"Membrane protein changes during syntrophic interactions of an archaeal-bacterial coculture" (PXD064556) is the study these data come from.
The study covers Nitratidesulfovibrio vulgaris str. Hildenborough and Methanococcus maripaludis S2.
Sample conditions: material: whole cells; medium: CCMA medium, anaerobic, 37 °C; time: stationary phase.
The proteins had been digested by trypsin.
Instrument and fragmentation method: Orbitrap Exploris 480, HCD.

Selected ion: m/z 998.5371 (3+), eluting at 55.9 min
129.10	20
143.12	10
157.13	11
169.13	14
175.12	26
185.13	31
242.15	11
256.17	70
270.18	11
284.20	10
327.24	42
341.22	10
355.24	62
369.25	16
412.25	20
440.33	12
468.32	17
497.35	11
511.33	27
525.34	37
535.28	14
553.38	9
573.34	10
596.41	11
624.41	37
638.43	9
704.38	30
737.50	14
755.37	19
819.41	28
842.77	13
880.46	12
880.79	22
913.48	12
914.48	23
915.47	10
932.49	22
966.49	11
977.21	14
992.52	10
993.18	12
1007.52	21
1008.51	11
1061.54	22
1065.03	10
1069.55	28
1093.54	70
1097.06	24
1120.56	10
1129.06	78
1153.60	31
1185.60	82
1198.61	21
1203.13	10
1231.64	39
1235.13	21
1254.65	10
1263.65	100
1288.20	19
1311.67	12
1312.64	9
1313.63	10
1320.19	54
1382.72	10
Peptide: LAAVLGVLAGDADKGLM[+15.9949]ALEHIDMAVVER, 99%
Precursor error: +5.6 ppm | Intensity explained: 81% | Bonds covered: 20 of 28 | Source protein: UPF0597 protein DVU_0440 (DVU_0440, Q72EX8) | Protein's organism: Nitratidesulfovibrio vulgaris | Precursor neutral mass: 2992.589 Da | Order taken from the database: L1-A2, A12-D13, K14-M17, A25-E28
Explained peaks: [(1263.65, "y24²⁺"), (1185.60, "y22²⁺"), (1129.06, "y21²⁺"), (256.17, "b3"), (1093.54, "y20²⁺"), (355.24, "b4"), (1320.19, "y25²⁺"), (327.24, "a4"), (1231.64, "y24-CH4SO²⁺"), (525.34, "b6"), (624.41, "b7"), (185.13, "b2"), (1153.60, "y22-CH4SO²⁺"), (704.38, "y6"), (1069.55, "y9"), (819.41, "y7"), (175.12, "y1"), (1097.06, "y21-CH4SO²⁺"), (914.48, "y16²⁺"), (932.49, "y8"), (1061.54, "y20-CH4SO²⁺"), (1198.61, "y10"), (1235.13, "y23²⁺"), (1007.52, "y18²⁺"), (468.32, "b5"), (369.25, "VLGV internal"), (737.50, "b8"), (535.28, "y9²⁺"), (1311.67, "y11"), (913.48, "y26³⁺"), (596.41, "a7"), (270.18, "VLG internal"), (242.15, "AAV internal"), (157.13, "a2"), (497.35, "a6"), (1254.65, "y24-H2O²⁺"), (915.47, "y8-NH3"), (284.20, "AVL internal"), (1065.03, "y19²⁺"), (992.52, "p-H2O³⁺"), (341.22, "AVLG internal"), (1382.72, "y12"), (573.34, "y5")]